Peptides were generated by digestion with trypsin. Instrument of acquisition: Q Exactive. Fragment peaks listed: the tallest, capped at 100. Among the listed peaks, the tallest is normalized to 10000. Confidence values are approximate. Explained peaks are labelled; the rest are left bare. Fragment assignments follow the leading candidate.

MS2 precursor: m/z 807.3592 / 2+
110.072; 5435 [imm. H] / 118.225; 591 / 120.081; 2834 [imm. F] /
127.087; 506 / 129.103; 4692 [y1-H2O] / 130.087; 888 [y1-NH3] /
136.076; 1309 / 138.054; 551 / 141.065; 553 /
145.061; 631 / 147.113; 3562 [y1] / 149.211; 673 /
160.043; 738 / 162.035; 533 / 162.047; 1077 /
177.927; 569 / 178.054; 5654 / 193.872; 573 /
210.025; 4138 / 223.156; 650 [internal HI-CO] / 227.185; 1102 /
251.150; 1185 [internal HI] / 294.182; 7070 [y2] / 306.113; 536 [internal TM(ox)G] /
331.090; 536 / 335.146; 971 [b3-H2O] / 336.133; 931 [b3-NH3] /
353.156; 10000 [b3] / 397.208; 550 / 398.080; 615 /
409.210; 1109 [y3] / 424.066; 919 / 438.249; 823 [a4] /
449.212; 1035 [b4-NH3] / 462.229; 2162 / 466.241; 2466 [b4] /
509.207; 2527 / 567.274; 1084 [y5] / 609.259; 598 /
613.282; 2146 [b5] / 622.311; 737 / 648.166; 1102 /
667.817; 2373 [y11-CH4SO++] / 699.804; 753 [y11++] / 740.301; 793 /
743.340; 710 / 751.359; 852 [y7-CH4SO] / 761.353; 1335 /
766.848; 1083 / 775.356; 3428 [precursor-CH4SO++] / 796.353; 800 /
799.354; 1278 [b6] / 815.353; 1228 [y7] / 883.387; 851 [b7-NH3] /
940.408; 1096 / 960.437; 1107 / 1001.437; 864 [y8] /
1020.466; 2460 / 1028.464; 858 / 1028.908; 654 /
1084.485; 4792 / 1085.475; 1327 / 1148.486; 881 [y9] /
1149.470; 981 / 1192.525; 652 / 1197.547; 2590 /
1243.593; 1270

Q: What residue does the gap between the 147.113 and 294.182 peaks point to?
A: Spacing 147.069 -> phenylalanine (F), residue mass 147.068.

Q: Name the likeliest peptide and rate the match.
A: TNHIM(ox)WTM(ox)GTDFK [high, 99%]

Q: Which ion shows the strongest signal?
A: m/z 353.156 corresponds to b3, i.e. the first 3 residues (TNH), charge 1+.

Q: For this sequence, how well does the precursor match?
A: Referenced to the computed m/z of 807.3580, the error is +1.5 ppm.

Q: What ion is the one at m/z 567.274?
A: m/z 567.274: y5, the last 5 residues (GTDFK), charge 1+.

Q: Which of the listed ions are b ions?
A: b3, b4, b5 and b6.